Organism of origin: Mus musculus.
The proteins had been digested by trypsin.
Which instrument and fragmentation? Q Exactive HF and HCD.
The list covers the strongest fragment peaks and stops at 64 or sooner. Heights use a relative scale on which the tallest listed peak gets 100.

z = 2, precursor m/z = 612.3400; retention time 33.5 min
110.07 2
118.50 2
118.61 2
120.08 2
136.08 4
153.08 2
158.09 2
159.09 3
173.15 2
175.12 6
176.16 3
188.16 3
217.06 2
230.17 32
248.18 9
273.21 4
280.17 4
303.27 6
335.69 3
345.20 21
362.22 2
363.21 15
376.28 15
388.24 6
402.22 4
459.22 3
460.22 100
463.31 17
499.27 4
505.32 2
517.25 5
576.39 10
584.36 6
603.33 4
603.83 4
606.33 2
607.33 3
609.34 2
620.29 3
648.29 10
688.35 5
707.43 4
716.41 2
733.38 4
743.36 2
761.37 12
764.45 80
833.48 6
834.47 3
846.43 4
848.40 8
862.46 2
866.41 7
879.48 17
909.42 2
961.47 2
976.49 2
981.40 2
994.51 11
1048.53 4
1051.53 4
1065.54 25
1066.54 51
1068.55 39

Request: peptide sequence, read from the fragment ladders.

The 2+ precursor at m/z 612.3400 corresponds to a neutral mass of 1222.665 Da.

y series (read from the C-terminus; start 19.018, water plus a proton):
y1 376.28: +357.26 = K(+229.16)
y2 463.31: +87.03 = S
y3 576.39: +113.08 = L/I
y4 707.43: +131.04 = M
y5 764.45: +57.02 = G
y6 879.48: +115.03 = D
From the end of the y ladder to the whole peptide (MH+): 344.19 = D with the terminal +229.16

Starting from a proton (1.007), the b series reads from the N-terminus:
b1 345.20: +344.19 = D with the terminal +229.16
b2 460.22: +115.02 = D
b3 517.25: +57.03 = G
b4 648.29: +131.04 = M
b5 761.37: +113.08 = L/I
b6 848.40: +87.03 = S
What remains between the final b ion and the whole peptide (MH+, less water)? 357.26 = K(+229.16)

Match = [+229.1629]-DDGMLSK[+229.1629], mass (calc.) = 1222.663 Da. Telling L from I takes more than these masses.

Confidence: near certain
Peaks accounted for: 230.17: cleaved tag | 345.20: b_1+ | 376.28: y_1+ | 460.22: b_2+ | 463.31: y_2+ | 517.25: b_3+ | 576.39: y_3+ | 603.33: precursor-H2O++ | 603.83: precursor-H2O++ M+1 | 620.29: a_4+ | 648.29: b_4+ | 707.43: y_4+ | 733.38: a_5+ | 743.36: b_5-H2O+ | 761.37: b_5+ | 764.45: y_5+ | 848.40: b_6+ | 862.46: y_6-NH3+ | 879.48: y_6+